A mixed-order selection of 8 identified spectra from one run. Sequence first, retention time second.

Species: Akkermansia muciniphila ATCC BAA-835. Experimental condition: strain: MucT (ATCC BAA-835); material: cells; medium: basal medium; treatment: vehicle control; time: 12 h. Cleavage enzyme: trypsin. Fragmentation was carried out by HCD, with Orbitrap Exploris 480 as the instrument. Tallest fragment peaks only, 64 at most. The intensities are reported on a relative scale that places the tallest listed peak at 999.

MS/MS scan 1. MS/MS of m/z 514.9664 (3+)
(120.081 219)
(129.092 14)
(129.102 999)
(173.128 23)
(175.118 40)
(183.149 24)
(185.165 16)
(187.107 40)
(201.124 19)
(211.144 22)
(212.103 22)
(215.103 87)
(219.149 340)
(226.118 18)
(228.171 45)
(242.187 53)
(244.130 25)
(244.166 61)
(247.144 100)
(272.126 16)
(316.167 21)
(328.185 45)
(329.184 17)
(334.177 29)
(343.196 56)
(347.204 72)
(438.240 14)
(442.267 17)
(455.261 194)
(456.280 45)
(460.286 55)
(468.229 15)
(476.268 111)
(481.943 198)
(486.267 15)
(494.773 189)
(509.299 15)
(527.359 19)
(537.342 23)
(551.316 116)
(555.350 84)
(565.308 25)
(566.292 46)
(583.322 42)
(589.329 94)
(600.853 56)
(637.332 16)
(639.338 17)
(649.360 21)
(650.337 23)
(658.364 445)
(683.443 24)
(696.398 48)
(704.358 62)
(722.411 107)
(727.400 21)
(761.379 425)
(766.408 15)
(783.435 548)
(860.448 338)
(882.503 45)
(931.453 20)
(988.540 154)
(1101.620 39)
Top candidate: VKDVIKVGDEITAR, probability 0.99
Fragment assignments: 175.118 y1+; 347.204 y3+; 460.286 y4+; 589.329 y5+; 704.358 y6+; 761.379 y7+; 860.448 y8+; 988.540 y9+; 494.773 y9++; 1101.620 y10+; 551.316 y10++; 600.853 y11++; 658.364 y12++; 722.411 y13++; 481.943 y13+++; 228.171 b2+; 343.196 b3+; 442.267 b4+; 555.350 b5+; 683.443 b6+; 486.267 y9-NH3++; 211.144 b2-NH3+; 537.342 b5-H2O+; 187.107 internal DV-CO; 215.103 internal DV; 242.187 internal IK; 244.130 internal KD; 272.126 internal VGD; 328.185 internal DVI; 456.280 internal KDVI
Probable co-eluting peptide: FVSLQPNPK/2 at m/z 515.29, with 244.166 y2+; 247.144 b2+; 334.177 b3+; 455.261 y4+; 583.322 y5+; 696.398 y6+; 783.435 y7+; 882.503 y8+
tR = 19.2 min

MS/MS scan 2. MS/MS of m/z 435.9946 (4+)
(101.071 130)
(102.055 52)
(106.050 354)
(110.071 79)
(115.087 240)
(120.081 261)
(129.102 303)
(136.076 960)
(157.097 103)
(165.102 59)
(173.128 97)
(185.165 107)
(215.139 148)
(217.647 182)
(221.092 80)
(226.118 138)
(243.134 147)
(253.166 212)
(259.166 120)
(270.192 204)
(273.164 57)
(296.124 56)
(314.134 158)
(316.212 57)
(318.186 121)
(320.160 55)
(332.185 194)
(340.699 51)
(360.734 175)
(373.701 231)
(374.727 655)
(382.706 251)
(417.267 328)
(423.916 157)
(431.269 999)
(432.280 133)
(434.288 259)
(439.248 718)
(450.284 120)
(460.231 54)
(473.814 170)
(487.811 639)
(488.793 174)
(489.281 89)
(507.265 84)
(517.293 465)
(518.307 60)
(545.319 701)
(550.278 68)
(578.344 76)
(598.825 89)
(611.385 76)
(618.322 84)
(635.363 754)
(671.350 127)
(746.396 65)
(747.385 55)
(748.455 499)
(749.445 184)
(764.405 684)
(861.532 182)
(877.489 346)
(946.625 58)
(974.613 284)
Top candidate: LRFQYGVLEGQFRK, probability 0.99
Fragment assignments: 450.284 y3+; 578.344 y4+; 635.363 y5+; 318.186 y5++; 764.405 y6+; 382.706 y6++; 877.489 y7+; 439.248 y7++; 517.293 y9++; 598.825 y10++; 270.192 b2+; 545.319 b4+; 273.164 b4++; 489.281 b8++; 129.102 y1-H2O+; 746.396 y6-H2O+; 373.701 y6-H2O++; 253.166 b2-NH3+; 747.385 b6-H2O+; 157.097 internal GV; 215.139 internal LE-CO; 221.092 internal YG; 243.134 internal LE; 320.160 internal YGV; 101.071 immonium Q; 102.055 immonium E; 120.081 immonium F; 136.076 immonium Y
tR = 28.3 min

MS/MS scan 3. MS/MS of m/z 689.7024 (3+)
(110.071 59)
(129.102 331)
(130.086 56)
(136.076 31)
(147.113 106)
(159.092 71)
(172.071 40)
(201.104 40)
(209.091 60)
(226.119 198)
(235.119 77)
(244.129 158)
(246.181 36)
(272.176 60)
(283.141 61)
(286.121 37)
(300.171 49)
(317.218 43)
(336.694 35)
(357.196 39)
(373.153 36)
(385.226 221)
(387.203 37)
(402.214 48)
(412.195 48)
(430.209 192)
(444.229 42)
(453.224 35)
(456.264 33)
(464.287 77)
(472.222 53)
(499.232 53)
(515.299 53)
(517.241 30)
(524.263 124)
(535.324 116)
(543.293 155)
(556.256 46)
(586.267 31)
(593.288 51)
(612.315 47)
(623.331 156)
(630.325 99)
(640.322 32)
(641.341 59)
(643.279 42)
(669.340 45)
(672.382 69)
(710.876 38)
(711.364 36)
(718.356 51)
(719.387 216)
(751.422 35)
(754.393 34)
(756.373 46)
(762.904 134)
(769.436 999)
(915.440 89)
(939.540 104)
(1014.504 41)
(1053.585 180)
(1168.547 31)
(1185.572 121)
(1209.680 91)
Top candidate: DKWLSPMGVNGIPHAFAVK, probability 0.99
Fragment assignments: 147.113 y1+; 246.181 y2+; 317.218 y3+; 464.287 y4+; 535.324 y5+; 672.382 y6+; 336.694 y6++; 769.436 y7+; 385.226 y7++; 939.540 y9+; 1053.585 y10+; 1209.680 y12+; 719.387 y14++; 762.904 y15++; 244.129 b2+; 430.209 b3+; 543.293 b4+; 630.325 b5+; 915.440 b8+; 1014.504 b9+; 1185.572 b11+; 593.288 b11++; 129.102 y1-H2O+; 130.086 y1-NH3+; 710.876 y14-NH3++; 754.393 y15-NH3++; 226.119 b2-H2O+; 412.195 b3-H2O+; 612.315 b5-H2O+; 1168.547 b11-NH3+; 402.214 a3+; 515.299 a4+; 172.071 internal NG; 235.119 internal PH; 272.176 internal WL-CO; 286.121 internal PMG; 300.171 internal WL; 373.153 internal SPMG; 387.203 internal WLS; 453.224 internal PHAF; 499.232 internal PMGVN; 524.263 internal PHAFA; 556.256 internal PMGVNG; 623.331 internal PHAFAV; 110.071 immonium H; 159.092 immonium W
tR = 33.9 min

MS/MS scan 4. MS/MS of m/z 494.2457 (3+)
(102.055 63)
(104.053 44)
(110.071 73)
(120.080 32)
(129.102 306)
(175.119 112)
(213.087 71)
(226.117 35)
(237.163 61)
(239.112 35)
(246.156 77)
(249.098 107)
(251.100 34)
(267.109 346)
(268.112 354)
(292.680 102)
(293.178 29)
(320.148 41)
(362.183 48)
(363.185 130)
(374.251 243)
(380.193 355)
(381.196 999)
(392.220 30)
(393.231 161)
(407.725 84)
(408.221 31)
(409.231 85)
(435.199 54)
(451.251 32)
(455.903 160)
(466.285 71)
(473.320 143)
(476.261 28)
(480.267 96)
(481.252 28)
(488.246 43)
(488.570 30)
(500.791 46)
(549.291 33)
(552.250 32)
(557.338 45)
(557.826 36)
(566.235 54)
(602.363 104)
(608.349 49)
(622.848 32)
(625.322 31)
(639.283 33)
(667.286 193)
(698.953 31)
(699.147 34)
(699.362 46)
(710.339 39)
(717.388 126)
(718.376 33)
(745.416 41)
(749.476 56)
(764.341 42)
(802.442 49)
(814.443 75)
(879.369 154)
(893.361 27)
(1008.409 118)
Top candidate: DYRMTPDEVKAR, probability 0.99
Fragment assignments: 175.119 y1+; 246.156 y2+; 374.251 y3+; 473.320 y4+; 237.163 y4++; 602.363 y5+; 717.388 y6+; 814.443 y7+; 407.725 y7++; 455.903 y11+++; 435.199 b3+; 566.235 b4+; 667.286 b5+; 764.341 b6+; 879.369 b7+; 1008.409 b8+; 292.680 y5-H2O++; 251.100 a2+; 488.246 p-H2O+++; 488.570 p-NH3+++; 102.055 immonium E; 104.053 immonium M
tR = 14.3 min

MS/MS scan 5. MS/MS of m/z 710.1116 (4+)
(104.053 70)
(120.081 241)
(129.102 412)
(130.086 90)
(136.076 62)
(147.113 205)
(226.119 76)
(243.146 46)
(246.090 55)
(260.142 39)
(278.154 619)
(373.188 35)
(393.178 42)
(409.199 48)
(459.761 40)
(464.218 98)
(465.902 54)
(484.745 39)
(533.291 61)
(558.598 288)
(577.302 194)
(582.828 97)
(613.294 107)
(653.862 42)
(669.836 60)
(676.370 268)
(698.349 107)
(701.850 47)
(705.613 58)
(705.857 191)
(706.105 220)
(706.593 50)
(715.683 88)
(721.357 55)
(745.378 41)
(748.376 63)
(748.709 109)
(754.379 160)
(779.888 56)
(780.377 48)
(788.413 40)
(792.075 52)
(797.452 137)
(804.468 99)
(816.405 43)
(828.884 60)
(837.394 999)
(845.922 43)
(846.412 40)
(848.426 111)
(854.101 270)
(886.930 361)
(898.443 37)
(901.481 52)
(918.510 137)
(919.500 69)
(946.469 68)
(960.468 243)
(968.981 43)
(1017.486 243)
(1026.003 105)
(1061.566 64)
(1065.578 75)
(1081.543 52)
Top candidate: FRGRENAHQELGYDVFNKVIADMK, probability 0.99
Fragment assignments: 147.113 y1+; 278.154 y2+; 393.178 y3+; 464.218 y4+; 577.302 y5+; 676.370 y6+; 804.468 y7+; 918.510 y8+; 459.761 y8++; 1065.578 y9+; 533.291 y9++; 582.828 y10++; 484.745 b8++; 613.294 b10++; 409.199 b10+++; 669.836 b11++; 698.349 b12++; 465.902 b12+++; 837.394 b14++; 558.598 b14+++; 886.930 b15++; 960.468 b16++; 1017.486 b17++; 721.357 b18+++; 754.379 b19+++; 792.075 b20+++; 854.101 b22+++; 129.102 y1-H2O+; 130.086 y1-NH3+; 260.142 y2-H2O+; 901.481 y8-NH3+; 828.884 b14-NH3++; 705.613 p-H2O++++; 705.857 p-NH3++++; 243.146 internal NK; 104.053 immonium M; 120.081 immonium F; 136.076 immonium Y; 706.105 p-NH3++++ isotope
tR = 33.2 min

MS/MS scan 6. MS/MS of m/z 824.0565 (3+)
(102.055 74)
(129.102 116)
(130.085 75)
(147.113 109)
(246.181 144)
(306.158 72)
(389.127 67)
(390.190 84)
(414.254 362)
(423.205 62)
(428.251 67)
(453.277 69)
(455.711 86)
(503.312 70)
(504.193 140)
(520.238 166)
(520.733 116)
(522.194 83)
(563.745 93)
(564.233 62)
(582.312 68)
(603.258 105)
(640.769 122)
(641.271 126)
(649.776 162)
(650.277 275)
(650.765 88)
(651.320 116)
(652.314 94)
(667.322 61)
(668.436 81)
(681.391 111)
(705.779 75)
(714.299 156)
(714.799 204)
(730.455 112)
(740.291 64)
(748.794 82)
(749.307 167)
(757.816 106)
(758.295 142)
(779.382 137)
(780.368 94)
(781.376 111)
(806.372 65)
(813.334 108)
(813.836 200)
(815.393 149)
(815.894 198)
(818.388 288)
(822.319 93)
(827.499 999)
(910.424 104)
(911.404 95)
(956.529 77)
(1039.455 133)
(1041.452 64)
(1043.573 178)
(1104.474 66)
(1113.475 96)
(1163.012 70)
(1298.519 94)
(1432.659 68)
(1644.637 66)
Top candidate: EHRLDQMESGDESEPGGLKEVK, probability 0.98
Fragment assignments: 147.113 y1+; 246.181 y2+; 503.312 y4+; 730.455 y7+; 827.499 y8+; 414.254 y8++; 956.529 y9+; 1043.573 y10+; 423.205 b3+; 651.320 b5+; 779.382 b6+; 390.190 b6++; 910.424 b7+; 455.711 b7++; 1039.455 b8+; 520.238 b8++; 563.745 b9++; 1298.519 b11+; 649.776 b11++; 714.299 b12++; 757.816 b13++; 822.319 b14++; 129.102 y1-H2O+; 130.085 y1-NH3+; 640.769 b11-H2O++; 641.271 b11-NH3++; 705.779 b12-NH3++; 748.794 b13-H2O++; 749.307 b13-NH3++; 813.334 b14-H2O++; 813.836 b14-NH3++; 1104.474 b20-NH3++; 102.055 a1+; 818.388 p-NH3+++; 389.127 internal ESGD; 428.251 internal GLKE; 714.799 b12++ isotope
tR = 16.4 min

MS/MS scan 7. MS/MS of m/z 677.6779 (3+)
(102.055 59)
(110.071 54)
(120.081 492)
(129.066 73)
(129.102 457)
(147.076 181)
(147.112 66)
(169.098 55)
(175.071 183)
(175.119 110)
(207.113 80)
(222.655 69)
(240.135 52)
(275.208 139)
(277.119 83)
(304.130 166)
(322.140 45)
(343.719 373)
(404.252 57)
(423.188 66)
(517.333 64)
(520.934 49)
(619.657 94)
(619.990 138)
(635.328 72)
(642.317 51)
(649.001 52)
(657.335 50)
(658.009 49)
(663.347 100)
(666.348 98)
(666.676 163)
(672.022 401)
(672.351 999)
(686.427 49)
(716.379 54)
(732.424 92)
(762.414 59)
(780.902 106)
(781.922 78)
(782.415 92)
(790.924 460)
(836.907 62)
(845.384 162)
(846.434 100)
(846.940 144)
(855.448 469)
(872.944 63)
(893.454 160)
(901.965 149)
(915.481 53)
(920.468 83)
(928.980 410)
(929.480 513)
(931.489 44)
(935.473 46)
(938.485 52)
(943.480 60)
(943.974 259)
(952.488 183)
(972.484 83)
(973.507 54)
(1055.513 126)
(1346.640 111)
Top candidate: SSFEGLRYSGNTSQIEKK, probability 0.99
Fragment assignments: 147.112 y1+; 275.208 y2+; 404.252 y3+; 517.333 y4+; 732.424 y6+; 762.414 y13++; 790.924 y14++; 855.448 y15++; 928.980 y16++; 619.657 y16+++; 972.484 y17++; 175.071 b2+; 322.140 b3+; 129.102 y1-H2O+; 781.922 y14-H2O++; 782.415 y14-NH3++; 846.434 y15-H2O++; 846.940 y15-NH3++; 920.468 y16-NH3++; 304.130 b3-H2O+; 147.076 a2+; 102.055 immonium E; 120.081 immonium F; 619.990 y16+++ isotope; 929.480 y16++ isotope
tR = 19.5 min

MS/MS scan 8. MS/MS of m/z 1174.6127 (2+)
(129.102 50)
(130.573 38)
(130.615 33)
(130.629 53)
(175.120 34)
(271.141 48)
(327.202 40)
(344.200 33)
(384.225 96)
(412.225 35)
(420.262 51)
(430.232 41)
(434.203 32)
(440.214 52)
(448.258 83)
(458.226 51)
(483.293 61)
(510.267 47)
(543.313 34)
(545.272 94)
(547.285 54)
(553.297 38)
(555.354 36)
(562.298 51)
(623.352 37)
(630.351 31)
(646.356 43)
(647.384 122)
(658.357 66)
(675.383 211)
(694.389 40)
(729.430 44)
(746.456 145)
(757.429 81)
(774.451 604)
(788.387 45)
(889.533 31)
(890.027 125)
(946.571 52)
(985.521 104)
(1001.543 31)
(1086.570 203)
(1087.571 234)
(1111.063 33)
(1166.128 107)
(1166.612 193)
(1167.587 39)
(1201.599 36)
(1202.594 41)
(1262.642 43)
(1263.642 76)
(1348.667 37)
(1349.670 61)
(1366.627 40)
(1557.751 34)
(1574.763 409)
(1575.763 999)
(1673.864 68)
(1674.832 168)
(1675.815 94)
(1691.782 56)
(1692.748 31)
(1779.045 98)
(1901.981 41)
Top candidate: KYGVNIVPEFDTPGHALSFTR, probability 0.99
Fragment assignments: 175.120 y1+; 510.267 y4+; 623.352 y5+; 694.389 y6+; 985.521 y9+; 1086.570 y10+; 1201.599 y11+; 1348.667 y12+; 1574.763 y14+; 448.258 b4+; 562.298 b5+; 675.383 b6+; 774.451 b7+; 1262.642 b11+; 545.272 b5-NH3+; 658.357 b6-NH3+; 757.429 b7-NH3+; 420.262 a4+; 647.384 a6+; 746.456 a7+; 271.141 internal GVN; 327.202 internal VNI; 384.225 internal GVNI; 434.203 internal YGVN; 1087.571 y10+ isotope; 1202.594 y11+ isotope; 1349.670 y12+ isotope
tR = 32.6 min